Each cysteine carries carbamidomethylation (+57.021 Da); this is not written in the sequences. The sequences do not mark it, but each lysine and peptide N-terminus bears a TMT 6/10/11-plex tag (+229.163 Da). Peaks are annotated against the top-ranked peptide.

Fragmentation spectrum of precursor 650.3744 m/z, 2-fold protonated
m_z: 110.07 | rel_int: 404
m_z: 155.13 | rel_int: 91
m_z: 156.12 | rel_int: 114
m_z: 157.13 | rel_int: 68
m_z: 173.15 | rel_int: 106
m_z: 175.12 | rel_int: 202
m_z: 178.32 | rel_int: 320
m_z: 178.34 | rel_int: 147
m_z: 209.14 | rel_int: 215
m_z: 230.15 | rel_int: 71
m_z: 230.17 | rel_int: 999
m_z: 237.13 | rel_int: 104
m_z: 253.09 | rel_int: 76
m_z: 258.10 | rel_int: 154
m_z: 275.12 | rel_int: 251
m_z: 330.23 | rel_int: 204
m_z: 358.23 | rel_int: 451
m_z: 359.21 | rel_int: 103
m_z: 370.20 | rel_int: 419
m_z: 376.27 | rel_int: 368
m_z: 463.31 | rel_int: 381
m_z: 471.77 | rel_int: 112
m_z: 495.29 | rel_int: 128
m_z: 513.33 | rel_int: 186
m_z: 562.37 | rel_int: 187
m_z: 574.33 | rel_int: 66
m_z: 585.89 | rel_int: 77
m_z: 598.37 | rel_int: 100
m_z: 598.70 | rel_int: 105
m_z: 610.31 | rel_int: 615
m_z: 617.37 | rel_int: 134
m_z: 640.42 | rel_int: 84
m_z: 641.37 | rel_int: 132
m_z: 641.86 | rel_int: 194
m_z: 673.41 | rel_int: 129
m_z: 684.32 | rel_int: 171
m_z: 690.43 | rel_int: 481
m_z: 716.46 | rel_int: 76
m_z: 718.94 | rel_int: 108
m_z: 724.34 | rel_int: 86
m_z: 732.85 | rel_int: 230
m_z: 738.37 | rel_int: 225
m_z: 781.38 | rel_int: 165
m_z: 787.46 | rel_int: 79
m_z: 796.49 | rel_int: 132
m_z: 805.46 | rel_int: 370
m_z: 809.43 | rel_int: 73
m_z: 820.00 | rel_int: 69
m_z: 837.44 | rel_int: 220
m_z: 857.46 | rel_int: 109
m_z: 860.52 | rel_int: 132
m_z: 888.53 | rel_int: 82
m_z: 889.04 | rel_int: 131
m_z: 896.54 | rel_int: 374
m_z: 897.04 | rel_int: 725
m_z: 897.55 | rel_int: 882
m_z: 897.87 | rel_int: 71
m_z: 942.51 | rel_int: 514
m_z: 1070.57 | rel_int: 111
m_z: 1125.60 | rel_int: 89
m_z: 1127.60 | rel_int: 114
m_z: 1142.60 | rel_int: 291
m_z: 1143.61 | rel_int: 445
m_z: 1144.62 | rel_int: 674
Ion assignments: intact tag = 230.17, b3 = 610.31, y6 = 942.51, y4 = 690.43, b1 = 358.23, Imm-H = 110.07, y2 = 463.31, y5 = 805.46, y1 = 376.27, b4 = 738.37, b5 = 837.44, a1 = 330.23, p-NH3++ = 641.86, y3 = 562.37, p-H2O++ = 641.37, y4-NH3 = 673.41, b2 = 495.29, y6++ = 471.77
Peptide call: QHDQVSK [confident]
PTMs: only the fixed ones
Calculated mass: 1298.7348 Da
Precursor error: -0.5 ppm
Protein: Ankycorbin (RAI14, Q9P0K7)
Species: Homo sapiens
Precursor neutral mass: 1298.734 Da
Residues the ladder does not order: none

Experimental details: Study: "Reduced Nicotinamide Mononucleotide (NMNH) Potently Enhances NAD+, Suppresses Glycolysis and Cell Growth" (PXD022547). The sample was sourced from Homo sapiens. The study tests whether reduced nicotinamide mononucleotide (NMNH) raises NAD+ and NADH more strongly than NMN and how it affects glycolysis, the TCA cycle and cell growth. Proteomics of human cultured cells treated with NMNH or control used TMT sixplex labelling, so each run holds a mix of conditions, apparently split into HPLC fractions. Recorded for this sample: material: cultured cells. The digesting enzyme was trypsin. Data were collected with HCD fragmentation on Orbitrap Fusion Lumos.